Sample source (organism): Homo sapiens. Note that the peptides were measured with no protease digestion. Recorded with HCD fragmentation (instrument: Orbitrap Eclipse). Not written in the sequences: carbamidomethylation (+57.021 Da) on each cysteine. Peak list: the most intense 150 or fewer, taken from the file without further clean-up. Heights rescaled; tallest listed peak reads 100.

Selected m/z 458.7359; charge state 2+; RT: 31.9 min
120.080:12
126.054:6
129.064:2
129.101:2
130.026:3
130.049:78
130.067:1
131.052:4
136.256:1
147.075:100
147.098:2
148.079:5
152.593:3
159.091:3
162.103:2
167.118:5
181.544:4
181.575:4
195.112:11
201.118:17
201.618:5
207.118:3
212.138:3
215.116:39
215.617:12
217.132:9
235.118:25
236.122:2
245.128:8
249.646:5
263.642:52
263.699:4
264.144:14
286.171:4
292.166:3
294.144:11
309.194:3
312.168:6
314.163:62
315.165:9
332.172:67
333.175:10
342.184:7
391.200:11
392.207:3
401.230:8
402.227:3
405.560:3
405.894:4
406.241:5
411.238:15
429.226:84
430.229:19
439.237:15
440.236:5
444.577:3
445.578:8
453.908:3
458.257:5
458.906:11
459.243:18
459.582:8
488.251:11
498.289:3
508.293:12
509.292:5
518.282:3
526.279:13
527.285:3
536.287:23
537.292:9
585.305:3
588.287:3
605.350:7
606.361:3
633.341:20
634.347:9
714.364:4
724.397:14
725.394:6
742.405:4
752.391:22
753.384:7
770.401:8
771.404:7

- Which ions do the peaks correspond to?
  147.075: y1; 294.144: y2; 391.200: y3; 488.251: y4; 585.305: y5; 235.118: b2; 332.172: b3; 429.226: b4; 215.116: b4^2; 526.279: b5; 263.642: b5^2; 312.168: b6^2; 770.401: b7; 129.064: y1-18; 130.049: y1-17; 314.163: b3-18; 752.391: b7-18; 401.230: a4; 742.405: a7; 167.118: internal-PP-28; 195.112: internal-PP; 217.132: internal-PF-28; 245.128: internal-PF; 292.166: internal-PPP; 342.184: internal-PPF; 439.237: internal-PPPF; 536.287: internal-PPPPF; 633.341: internal-PPPPPF; 120.080: immonium F; 131.052: y1-17 13C; 148.079: y1 13C; 215.617: b4^2 13C; 236.122: b2 13C; 264.144: b5^2 13C; 315.165: b3-18 13C; 333.175: b3 13C; 392.207: y3 13C; 430.229: b4 13C; 527.285: b5 13C; 537.292: internal-PPPPF 13C; 634.347: internal-PPPPPF 13C; 771.404: b7 13C

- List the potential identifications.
  1) HPPPPPFQ - 99%